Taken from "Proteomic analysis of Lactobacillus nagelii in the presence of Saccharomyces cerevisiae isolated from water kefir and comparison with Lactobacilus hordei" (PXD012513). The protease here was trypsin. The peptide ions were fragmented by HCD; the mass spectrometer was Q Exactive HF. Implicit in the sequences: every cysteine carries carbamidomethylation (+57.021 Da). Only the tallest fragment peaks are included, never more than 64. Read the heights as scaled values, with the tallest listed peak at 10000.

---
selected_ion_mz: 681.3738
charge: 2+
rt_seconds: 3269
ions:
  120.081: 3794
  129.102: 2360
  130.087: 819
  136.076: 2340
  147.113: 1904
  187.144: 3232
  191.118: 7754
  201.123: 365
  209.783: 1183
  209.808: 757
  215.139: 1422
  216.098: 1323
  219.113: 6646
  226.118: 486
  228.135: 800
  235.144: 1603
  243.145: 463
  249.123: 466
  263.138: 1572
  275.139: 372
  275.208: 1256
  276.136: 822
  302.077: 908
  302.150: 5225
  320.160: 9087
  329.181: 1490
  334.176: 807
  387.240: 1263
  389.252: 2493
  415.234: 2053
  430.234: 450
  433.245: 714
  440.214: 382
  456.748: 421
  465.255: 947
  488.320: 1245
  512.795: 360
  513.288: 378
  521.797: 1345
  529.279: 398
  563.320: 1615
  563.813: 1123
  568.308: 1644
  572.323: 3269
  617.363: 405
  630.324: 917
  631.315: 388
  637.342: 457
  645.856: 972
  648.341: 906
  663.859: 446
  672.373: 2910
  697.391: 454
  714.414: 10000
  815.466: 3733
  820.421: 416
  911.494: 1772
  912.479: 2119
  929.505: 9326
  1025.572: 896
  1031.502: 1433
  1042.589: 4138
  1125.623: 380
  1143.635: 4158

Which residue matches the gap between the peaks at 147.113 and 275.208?
They sit 128.095 apart, and that matches lysine (K) (residue mass 128.095).

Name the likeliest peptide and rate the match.
* AFTLNTPEVNKK [confident]

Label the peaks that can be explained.
147.113 is y1+, 275.208 is y2+, 389.252 is y3+, 488.320 is y4+, 617.363 is y5+, 714.414 is y6+, 815.466 is y7+, 929.505 is y8+, 465.255 is y8++, 1042.589 is y9+, 521.797 is y9++, 1143.635 is y10+, 572.323 is y10++, 645.856 is y11++, 219.113 is b2+, 320.160 is b3+, 433.245 is b4+, 648.341 is b6+, 129.102 is y1-H2O+, 130.087 is y1-NH3+, 697.391 is y6-NH3+, 911.494 is y8-H2O+, 912.479 is y8-NH3+, 456.748 is y8-NH3++, 1025.572 is y9-NH3+, 512.795 is y9-H2O++, 513.288 is y9-NH3++, 1125.623 is y10-H2O+, 563.320 is y10-H2O++, 563.813 is y10-NH3++, 637.342 is y11-NH3++, 302.150 is b3-H2O+, 415.234 is b4-H2O+, 529.279 is b5-H2O+, 630.324 is b6-H2O+, 191.118 is a2+, 672.373 is precursor-H2O++, 187.144 is int(TL-CO), 215.139 is int(TL), 216.098 is int(NT), 228.135 is int(LN), 243.145 is int(NK), 249.123 is int(FT), 329.181 is int(TLN), 440.214 is int(PEVN), 568.308 is int(PEVNK), 120.081 is Imm-F